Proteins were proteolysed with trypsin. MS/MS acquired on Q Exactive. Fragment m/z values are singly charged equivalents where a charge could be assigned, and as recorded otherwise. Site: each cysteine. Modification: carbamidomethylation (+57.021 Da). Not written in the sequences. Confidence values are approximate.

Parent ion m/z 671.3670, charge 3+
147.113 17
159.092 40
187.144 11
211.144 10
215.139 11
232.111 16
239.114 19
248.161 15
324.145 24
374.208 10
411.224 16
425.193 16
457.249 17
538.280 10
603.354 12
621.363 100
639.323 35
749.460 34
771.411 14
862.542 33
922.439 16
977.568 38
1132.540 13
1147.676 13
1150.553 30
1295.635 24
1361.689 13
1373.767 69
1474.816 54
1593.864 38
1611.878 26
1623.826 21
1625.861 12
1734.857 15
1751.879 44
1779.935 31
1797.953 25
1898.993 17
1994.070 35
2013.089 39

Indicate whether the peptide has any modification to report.
No modification to report.

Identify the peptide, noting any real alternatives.
LTWHTPEGIDIKPLYTK [firm, 99%]

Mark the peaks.
147.113 y(1) +K, 248.161 y(2) +T, 411.224 y(3) +Y, 621.363 y(5) +PL, 749.460 y(6) +K, 862.542 y(7) +I, 977.568 y(8) +D, 1147.676 y(10) +GI, 1373.767 y(12) +PE, 1474.816 y(13) +T, 1611.878 y(14) +H, 1797.953 y(15) +W, 1898.993 y(16) +T, 215.139 b(2) +LT, 538.280 b(4) +WH, 639.323 b(5) +T, 922.439 b(8) +PEG, 1150.553 b(10) +ID, 603.354 y(5)-H2O, 1593.864 y(14)-H2O, 1779.935 y(15)-H2O, 1132.540 b(10)-H2O, 187.144 a(2), 211.144 internal PL, 239.114 internal HT, 324.145 internal WH, 374.208 internal PLY, 425.193 internal TWH, 159.092 imm W

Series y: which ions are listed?
y1, y2, y3, y5, y6, y7, y8, y10, y12, y13, y14, y15 and y16.

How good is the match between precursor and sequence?
The error is +0.6 ppm, given a calculated m/z of 671.3666.

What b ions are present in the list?
b2, b4, b5, b8 and b10.